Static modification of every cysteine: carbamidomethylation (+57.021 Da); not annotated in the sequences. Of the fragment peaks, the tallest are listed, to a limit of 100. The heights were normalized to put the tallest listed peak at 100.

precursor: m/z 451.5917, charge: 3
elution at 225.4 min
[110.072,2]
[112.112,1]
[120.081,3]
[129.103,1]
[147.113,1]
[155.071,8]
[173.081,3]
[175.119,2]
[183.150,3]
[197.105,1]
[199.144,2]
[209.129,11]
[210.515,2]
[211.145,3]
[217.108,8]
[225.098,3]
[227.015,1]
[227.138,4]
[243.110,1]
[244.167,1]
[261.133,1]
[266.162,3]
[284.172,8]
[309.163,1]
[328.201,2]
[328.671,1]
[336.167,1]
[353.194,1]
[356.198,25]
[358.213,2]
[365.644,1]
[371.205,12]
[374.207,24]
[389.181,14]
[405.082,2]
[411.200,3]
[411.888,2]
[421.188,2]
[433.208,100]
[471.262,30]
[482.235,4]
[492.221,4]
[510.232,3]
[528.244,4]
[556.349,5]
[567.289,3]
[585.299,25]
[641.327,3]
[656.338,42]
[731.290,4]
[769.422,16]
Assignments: 147.113 -> y1 +K | 284.172 -> y2 +H | 371.205 -> y3 +S | 585.299 -> y5 +DV | 656.338 -> y6 +A | 328.671 -> y6(2+) | 769.422 -> y7 +L | 227.138 -> b2 +[+26.0157]-IS | 374.207 -> b3 +F | 471.262 -> b4 +P | 129.103 -> y1-18 | 266.162 -> y2-18 | 353.194 -> y3-18 | 567.289 -> y5-18 | 209.129 -> b2-18 | 356.198 -> b3-18 | 112.112 -> a1 | 199.144 -> a2 | 183.150 -> internal PL-28 | 197.105 -> internal SH-28 | 211.145 -> internal PL | 225.098 -> internal SH | 358.213 -> internal FPL | 110.072 -> imm. H | 120.081 -> imm. F
Suggested sequence: [+26.0157]-ISFPLLADVSHK
Reliability: strong
Modified residues: an acetaldehyde adduct on the N-terminus; Calculated mass: 1351.7500 Da; Mass error: +2.4 ppm; Explained intensity: 55%; Backbone bonds with an ion: 9 of 11; Protein: Peroxiredoxin (BN1205_006520, A0A0F7V741); Location: 99-110; Protein's organism: Toxoplasma gondii; Order not fixed by the main ion series: I1-S2, D8-V9

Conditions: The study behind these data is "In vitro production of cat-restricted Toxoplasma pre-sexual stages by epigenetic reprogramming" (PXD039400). Organisms in this study: Homo sapiens and Toxoplasma gondii RH. The sample: strain: RH AP2XII-1 mAID / AP2XI-2 mAID; material: infected human foreskin fibroblast cells; genotype: AP2XII-1 and AP2XI-2 conditional double knockdown (auxin-inducible degron); treatment: indole-3-acetic acid (AP2 depletion); time: 48 h; medium: DMEM with 10% fetal bovine serum. The sample was digested using trypsin. Acquisition was done on Q Exactive HF.